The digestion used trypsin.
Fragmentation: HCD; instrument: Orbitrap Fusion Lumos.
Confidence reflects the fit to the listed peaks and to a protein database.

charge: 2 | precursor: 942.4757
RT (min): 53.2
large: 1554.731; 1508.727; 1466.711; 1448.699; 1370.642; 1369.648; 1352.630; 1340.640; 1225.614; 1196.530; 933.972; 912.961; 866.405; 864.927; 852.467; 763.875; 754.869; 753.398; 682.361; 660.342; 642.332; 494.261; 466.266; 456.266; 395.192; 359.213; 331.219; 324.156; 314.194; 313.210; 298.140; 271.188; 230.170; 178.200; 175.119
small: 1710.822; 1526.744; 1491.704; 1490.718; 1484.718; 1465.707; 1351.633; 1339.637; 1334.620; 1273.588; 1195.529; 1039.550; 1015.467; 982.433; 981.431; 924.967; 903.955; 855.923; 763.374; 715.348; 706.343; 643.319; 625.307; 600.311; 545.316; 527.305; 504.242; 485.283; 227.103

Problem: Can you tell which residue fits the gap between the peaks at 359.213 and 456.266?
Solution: Observed difference: 97.053. Matching residue: proline (P). Residue mass: 97.053.

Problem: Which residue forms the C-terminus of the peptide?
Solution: It is arginine (R).

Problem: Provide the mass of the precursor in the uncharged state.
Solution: 1882.937 Da. Working: subtract the proton mass 1.00728 from the m/z, then multiply by 2.

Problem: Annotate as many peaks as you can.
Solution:
y1 +R	175.119
y2 +R	331.219
y4 +VD	545.316
y5 +D	660.342
y13^2	763.374
b1 +(+229.16)-E	359.213
b2 +P	456.266
b4 +PE	682.361
b5 +A	753.398
b6 +V	852.467
b10	1339.637
y2-H2O	313.210
y2-NH3	314.194
y4-H2O	527.305
y5-H2O	642.332
y5-NH3	643.319
y8-NH3	1015.467
y13-NH3	1508.727
PE internal	227.103
PEA internal	298.140
PPE internal	324.156
PPEA internal	395.192
PPEAV internal	494.261
whole tag	230.170

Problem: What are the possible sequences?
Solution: (+229.16)-EPPEAVWADDVDRR
Certainty: very strong, 99%

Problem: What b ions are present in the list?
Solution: b1, b2, b4, b5, b6 and b10.